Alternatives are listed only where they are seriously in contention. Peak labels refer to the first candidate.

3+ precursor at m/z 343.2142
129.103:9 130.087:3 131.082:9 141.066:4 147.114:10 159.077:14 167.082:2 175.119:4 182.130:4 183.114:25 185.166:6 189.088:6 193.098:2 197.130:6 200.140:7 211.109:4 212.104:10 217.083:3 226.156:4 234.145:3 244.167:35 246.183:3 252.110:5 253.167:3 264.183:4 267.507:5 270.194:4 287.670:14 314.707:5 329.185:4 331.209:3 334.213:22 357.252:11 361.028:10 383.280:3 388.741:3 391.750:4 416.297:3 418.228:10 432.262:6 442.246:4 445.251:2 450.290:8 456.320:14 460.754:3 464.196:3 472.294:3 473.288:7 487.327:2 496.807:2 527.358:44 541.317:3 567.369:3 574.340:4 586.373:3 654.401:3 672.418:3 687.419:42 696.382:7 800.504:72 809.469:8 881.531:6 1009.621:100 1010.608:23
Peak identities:
147.11  y1 +K
234.15  y2 +S
418.23  y4 +PS
574.34  y5 +R
287.67  y5^2
687.42  y6 +L
800.50  y7 +L
267.51  y7^3
450.29  y8^2 +V
881.53  b8
129.10  y1-H2O
130.09  y1-NH3
391.75  y7-H2O^2
211.11  b2-NH3
388.74  b7-H2O^2
432.26  b8-H2O^2
200.14  a2
383.28  internal LLR
Peptide candidates:
- QVLLRPSSK, 0.99
Modifications: none
Precursor error: +2.1 ppm
Cleavages seen: 7 of 8
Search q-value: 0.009

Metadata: Organism of origin: Diplonema papillatum. Nitrogen cavitation lysis, sucrose gradient separation of cytosol and mitochondria; urea lysis, reduction, alkylation, trypsin digestion, C18 microtip cleanup; nanoLC C18 2 h gradient, Orbitrap Elite DDA Top15 HCD, label-free. Experimental condition: strain: ATCC 50162; material: cells; medium: ocean salt medium with 1% horse serum and 0.04% yeast extract; time: late exponential phase. Digestion of the proteins employed trypsin. What were the spectra measured on? LTQ Orbitrap Elite. Note that fragments of known charge are reported as if singly charged.